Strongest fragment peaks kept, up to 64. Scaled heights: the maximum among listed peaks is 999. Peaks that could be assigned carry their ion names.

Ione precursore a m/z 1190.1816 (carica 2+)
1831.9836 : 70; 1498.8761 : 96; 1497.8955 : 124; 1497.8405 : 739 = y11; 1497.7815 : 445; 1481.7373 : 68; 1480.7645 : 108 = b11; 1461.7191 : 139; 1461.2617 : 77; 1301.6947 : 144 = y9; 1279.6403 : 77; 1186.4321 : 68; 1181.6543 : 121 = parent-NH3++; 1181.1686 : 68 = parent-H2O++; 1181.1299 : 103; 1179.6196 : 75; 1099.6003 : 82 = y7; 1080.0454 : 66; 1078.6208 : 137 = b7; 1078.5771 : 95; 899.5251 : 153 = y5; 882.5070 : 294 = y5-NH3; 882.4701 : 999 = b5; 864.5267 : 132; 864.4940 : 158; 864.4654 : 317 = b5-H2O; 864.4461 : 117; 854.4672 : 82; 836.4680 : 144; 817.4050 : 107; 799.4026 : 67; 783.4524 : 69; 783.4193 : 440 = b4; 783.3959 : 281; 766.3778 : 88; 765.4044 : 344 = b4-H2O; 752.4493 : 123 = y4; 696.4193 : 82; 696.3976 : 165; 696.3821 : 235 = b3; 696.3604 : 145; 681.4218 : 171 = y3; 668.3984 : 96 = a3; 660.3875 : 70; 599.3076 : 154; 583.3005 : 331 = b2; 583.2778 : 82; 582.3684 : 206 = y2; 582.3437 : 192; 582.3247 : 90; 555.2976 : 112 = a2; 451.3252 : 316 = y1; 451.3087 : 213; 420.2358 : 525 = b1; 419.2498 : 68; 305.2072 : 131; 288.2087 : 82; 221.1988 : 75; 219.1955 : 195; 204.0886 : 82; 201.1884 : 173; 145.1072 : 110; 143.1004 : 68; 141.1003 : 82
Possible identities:
- (itraq8)-DYLSVPVTTAEFAVMK(itraq8) [99%]
Mods: an iTRAQ 8-plex tag on the N-terminus and an iTRAQ 8-plex tag on K16
Calculated mass: 2378.3017 Da
Error: +19.7 ppm
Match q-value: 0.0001
Order taken from the database: P6-V7, A10-E11

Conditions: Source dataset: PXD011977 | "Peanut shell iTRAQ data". The sample was obtained from Arachis hypogaea. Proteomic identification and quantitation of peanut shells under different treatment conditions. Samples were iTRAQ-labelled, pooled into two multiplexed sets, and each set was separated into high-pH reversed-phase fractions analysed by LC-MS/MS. The sample: run type: fraction series; material: shell; extract: high-pH reversed-phase peptide fraction; itraq channels: mixed treatment conditions. Digestion of the proteins employed trypsin. Data were collected on TripleTOF 5600.